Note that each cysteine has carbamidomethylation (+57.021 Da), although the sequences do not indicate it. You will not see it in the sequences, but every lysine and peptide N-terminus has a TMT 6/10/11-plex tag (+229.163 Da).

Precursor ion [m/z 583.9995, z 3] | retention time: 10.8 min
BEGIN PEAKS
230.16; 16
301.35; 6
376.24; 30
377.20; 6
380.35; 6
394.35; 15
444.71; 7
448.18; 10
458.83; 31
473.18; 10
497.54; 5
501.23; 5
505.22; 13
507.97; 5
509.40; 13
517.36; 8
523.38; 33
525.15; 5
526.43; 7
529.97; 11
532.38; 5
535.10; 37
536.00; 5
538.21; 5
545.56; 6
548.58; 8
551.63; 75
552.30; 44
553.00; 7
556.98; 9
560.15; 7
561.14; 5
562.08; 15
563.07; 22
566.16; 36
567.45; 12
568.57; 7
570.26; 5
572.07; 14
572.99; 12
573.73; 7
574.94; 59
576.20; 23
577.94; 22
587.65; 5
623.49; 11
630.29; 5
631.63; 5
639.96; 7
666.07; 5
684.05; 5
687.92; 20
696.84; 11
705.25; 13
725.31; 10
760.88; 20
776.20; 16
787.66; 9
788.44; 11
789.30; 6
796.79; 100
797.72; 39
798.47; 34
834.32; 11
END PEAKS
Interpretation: AKEEEEAEK [almost certain]
PTMs: only the fixed ones | Chemical formula: C67[13C]12H131N14[15N]3O26 | Share of listed intensity explained: 24% | Cleavages seen: 7 of 8 | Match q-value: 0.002 | Protein's organism: Homo sapiens | Observed mass: 1748.977 Da
Explained peaks:
BEGIN PEAKS
230.16; 16 [n/a]
301.35; 6 [n/a]
376.24; 30 [y1]
377.20; 6 [y1 isotope]
380.35; 6 [n/a]
394.35; 15 [b3^2+]
444.71; 7 [n/a]
448.18; 10 [n/a]
458.83; 31 [b4^2+]
473.18; 10 [n/a]
497.54; 5 [n/a]
501.23; 5 [n/a]
505.22; 13 [y2]
507.97; 5 [n/a]
509.40; 13 [n/a]
517.36; 8 [n/a]
523.38; 33 [b5^2+]
525.15; 5 [n/a]
526.43; 7 [n/a]
529.97; 11 [n/a]
532.38; 5 [n/a]
535.10; 37 [n/a]
536.00; 5 [n/a]
538.21; 5 [n/a]
545.56; 6 [n/a]
548.58; 8 [n/a]
551.63; 75 [n/a]
552.30; 44 [n/a]
553.00; 7 [n/a]
556.98; 9 [n/a]
560.15; 7 [n/a]
561.14; 5 [n/a]
562.08; 15 [n/a]
563.07; 22 [n/a]
566.16; 36 [n/a]
567.45; 12 [n/a]
568.57; 7 [n/a]
570.26; 5 [n/a]
572.07; 14 [n/a]
572.99; 12 [n/a]
573.73; 7 [n/a]
574.94; 59 [n/a]
576.20; 23 [y3]
577.94; 22 [precursor-H2O^3+]
587.65; 5 [n/a]
623.49; 11 [b7^2+]
630.29; 5 [a2]
631.63; 5 [n/a]
639.96; 7 [n/a]
666.07; 5 [n/a]
684.05; 5 [n/a]
687.92; 20 [b8^2+]
696.84; 11 [n/a]
705.25; 13 [y4]
725.31; 10 [y8^2+]
760.88; 20 [n/a]
776.20; 16 [n/a]
787.66; 9 [n/a]
788.44; 11 [n/a]
789.30; 6 [n/a]
796.79; 100 [n/a]
797.72; 39 [n/a]
798.47; 34 [n/a]
834.32; 11 [y5]
END PEAKS

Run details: The sample was sourced from Homo sapiens. The sample: material: cells (streptavidin-enriched proximity-labeled proteins); genotype: doxycycline-inducible AT1R-APEX overexpression; extract: biotin-streptavidin enrichment; method: TMT multiplexed labeling, Orbitrap. Proteolysis was carried out with trypsin. The data were collected using CID fragmentation. Expect fragment mass errors of up to 0.5 m/z.